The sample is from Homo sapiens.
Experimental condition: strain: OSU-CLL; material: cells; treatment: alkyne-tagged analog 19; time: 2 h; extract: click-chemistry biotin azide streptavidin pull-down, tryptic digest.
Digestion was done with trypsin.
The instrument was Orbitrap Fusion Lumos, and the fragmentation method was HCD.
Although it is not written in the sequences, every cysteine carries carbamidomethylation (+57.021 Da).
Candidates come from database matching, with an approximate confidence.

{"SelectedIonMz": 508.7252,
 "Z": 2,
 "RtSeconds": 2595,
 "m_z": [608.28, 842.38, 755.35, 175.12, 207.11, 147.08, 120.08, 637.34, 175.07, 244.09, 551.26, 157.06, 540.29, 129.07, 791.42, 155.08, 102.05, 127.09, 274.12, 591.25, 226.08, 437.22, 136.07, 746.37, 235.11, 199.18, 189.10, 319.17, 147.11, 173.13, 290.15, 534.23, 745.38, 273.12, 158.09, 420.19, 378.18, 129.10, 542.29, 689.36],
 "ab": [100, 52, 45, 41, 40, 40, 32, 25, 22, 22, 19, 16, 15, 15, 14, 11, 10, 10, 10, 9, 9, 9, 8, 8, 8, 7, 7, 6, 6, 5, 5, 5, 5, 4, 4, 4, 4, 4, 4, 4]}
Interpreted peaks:
m/z 175.12: y1
m/z 290.15: y2
m/z 437.22: y3
m/z 551.26: y4
m/z 608.28: y5
m/z 755.35: y6
m/z 378.18: y6^2
m/z 842.38: y7
m/z 175.07: b2
m/z 158.09: y1-NH3
m/z 273.12: y2-NH3
m/z 420.19: y3-NH3
m/z 534.23: y4-NH3
m/z 591.25: y5-NH3
m/z 157.06: b2-H2O
m/z 244.09: b3-H2O
m/z 147.08: a2
m/z 207.11: int(SF-CO)
m/z 235.11: int(SF)
m/z 120.08: imm. F
Proposed peptides:
1. SSSFGNFDR (prob. 99%)
Modified residues: none; Calculated mass: 1015.4359 Da; Matched intensity: 73%; Taxon: Homo sapiens; Observed mass: 1015.436 Da; Order taken from the database: none